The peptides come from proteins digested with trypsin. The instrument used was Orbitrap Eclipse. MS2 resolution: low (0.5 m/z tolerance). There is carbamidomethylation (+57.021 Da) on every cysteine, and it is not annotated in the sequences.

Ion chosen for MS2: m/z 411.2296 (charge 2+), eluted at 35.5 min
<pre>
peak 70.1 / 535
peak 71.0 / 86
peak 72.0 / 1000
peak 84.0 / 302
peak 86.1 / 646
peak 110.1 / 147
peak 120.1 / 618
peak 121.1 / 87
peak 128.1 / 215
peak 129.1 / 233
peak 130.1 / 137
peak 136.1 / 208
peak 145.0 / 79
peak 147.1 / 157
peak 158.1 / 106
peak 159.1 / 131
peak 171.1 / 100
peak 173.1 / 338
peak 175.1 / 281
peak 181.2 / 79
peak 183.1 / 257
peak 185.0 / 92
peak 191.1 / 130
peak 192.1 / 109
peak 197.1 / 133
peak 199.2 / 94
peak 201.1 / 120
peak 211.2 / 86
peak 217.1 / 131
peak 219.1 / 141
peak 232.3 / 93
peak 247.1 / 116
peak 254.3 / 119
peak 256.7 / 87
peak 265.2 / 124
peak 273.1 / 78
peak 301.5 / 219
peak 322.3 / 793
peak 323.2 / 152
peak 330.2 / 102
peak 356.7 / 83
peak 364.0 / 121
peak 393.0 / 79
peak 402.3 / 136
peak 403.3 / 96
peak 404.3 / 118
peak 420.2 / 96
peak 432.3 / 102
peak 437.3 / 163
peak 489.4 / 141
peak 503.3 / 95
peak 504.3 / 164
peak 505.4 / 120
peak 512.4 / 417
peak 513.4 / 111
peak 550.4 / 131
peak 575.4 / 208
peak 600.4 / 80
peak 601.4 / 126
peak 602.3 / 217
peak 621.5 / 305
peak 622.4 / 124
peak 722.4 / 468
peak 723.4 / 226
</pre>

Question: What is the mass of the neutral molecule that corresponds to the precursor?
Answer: Evaluating 2 × (m/z − 1.00728) gives 820.445 Da.

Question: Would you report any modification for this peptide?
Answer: Modifications to report: none.

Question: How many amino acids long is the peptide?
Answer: Its length is 7 residues.

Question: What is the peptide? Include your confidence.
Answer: VTAIDFR
Match probability: 0.98

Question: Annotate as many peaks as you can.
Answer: {"y(1)": 175.1, "y(2)": 322.3, "y(3)": 437.3, "y(4)": 550.4, "y(5)": 621.5, "y(6)": 722.4, "b(2)": 201.1, "b(3)-H2O": 254.3, "a(2)": 173.1, "precursor-H2O²⁺": 402.3, "imm. L/I": 86.1, "imm. F": 120.1, "y(5) isotope": 622.4, "y(6) isotope": 723.4}